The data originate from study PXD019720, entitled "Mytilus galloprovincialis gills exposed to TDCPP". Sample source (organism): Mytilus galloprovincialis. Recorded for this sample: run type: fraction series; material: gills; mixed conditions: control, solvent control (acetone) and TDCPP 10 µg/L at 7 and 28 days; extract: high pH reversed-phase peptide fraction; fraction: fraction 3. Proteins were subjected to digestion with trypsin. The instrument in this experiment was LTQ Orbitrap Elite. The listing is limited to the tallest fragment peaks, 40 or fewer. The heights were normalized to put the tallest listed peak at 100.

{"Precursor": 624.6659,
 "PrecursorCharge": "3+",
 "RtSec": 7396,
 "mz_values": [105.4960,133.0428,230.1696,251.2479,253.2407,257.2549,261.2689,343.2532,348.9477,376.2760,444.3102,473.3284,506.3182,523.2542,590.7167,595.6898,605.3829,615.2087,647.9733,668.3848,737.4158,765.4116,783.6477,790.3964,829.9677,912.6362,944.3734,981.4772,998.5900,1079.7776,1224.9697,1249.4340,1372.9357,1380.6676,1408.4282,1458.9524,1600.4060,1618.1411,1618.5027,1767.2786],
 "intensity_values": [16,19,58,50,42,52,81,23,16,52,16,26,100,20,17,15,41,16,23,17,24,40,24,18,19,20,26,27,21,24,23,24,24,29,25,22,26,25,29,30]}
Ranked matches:
1) [TMT6plex]-LYVC[Carbamidomethyl]SEDEGTLK[TMT6plex] [almost certain, 99%]
Elemental formula: C76[13C]8H136N16[15N]2O27S | Calculated monoisotopic mass: 1870.9752 Da | Share of listed intensity explained: 32% | Bonds covered: 6 of 11 | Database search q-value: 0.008 | Neutral mass: 1870.976 Da
Ions assigned: 376.2760 -> y1; 343.2532 -> b1; 506.3182 -> b2; 605.3829 -> b3; 765.4116 -> b4; 981.4772 -> b6; 737.4158 -> a4; 133.0428 -> immonium C(cam); 230.1696 -> intact tag